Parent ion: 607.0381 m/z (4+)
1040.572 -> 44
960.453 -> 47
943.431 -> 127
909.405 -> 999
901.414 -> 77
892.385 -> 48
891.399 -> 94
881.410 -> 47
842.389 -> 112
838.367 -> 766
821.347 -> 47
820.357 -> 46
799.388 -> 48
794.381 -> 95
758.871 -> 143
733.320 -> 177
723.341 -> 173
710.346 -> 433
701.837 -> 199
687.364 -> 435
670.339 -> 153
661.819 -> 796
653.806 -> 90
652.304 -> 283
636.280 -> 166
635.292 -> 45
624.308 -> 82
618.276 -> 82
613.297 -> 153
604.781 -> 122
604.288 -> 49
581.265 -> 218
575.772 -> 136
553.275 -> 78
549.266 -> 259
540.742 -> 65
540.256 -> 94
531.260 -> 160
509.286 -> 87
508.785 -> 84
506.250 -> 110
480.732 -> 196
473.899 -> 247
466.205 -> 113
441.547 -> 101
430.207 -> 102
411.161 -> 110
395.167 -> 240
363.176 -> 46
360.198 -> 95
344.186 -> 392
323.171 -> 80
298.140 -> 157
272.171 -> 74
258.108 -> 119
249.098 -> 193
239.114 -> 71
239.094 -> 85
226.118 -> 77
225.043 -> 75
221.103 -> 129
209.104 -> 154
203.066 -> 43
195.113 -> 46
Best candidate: DSLQHAADAPPPQHTGDGGGRGQR
Match probability: 0.99
Modified residues: none
Elemental formula: C98H153N37O36
Error: -1.9 ppm
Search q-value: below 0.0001
Measured neutral mass: 2424.123 Da
Peak annotations:
y3	360.198
y7	687.364
y7^2+	344.186
y9^2+	430.207
y10	960.453
y10^2+	480.732
y11^2+	549.266
y12^2+	613.297
y13^2+	661.819
y13^3+	441.547
y14^2+	710.346
y14^3+	473.899
y15^2+	758.871
y15^3+	506.250
y16^2+	794.381
b2	203.066
b5	581.265
b6	652.304
b7	723.341
b8	838.367
b9	909.405
b19^3+	618.276
y7-NH3	670.339
y9-NH3	842.389
y10-NH3	943.431
y11-H2O^2+	540.256
y12-H2O^2+	604.288
y12-NH3^2+	604.781
y14-NH3^2+	701.837
b3-H2O	298.140
b8-H2O	820.357
b8-NH3	821.347
b9-H2O	891.399
b9-NH3	892.385
a5	553.275
a6	624.308
a9	881.410
internal-PP	195.113
internal-HA	209.104
internal-HT-H2O	221.103
internal-PQ	226.118
internal-HT	239.114
internal-AAD	258.108
internal-PPQ	323.171
internal-PQH	363.176
internal-HAAD	395.167
internal-HTGD	411.161

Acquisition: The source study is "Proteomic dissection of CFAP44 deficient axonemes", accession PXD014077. The sample comes from Leishmania mexicana MHOM/GT/2001/U1103. The digesting enzyme was trypsin. Mass spectrometer: Q Exactive. Fragmentation method: HCD.